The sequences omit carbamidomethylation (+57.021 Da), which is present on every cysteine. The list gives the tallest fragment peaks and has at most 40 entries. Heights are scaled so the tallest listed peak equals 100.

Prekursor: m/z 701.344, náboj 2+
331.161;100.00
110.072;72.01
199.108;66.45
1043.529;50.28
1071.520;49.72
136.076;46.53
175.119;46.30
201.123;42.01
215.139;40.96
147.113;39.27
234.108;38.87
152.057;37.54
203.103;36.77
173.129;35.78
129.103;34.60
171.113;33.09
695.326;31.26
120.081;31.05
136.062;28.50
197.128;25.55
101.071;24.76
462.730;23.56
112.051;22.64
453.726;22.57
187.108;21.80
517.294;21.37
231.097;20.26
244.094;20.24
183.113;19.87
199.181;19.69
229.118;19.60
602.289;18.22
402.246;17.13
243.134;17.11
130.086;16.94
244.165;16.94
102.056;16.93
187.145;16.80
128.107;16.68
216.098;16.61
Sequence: VTIDDRHSFPTN [low]
Fragment ions: immonium H = 110.07; immonium F = 120.08; a2 = 173.13; b2-H2O = 183.11; b2 = 201.12; y2-H2O = 216.10; y2 = 234.11; y3 = 331.16; b8-H2O^2 = 453.73; b8^2 = 462.73; a9 = 1043.53; b9 = 1071.52

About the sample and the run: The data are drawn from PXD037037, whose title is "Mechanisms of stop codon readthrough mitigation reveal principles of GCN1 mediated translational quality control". Species in the dataset: Caenorhabditis elegans and Homo sapiens. Cleavage enzyme: trypsin. Instrument used: Q Exactive HF. Fragmentation used: HCD.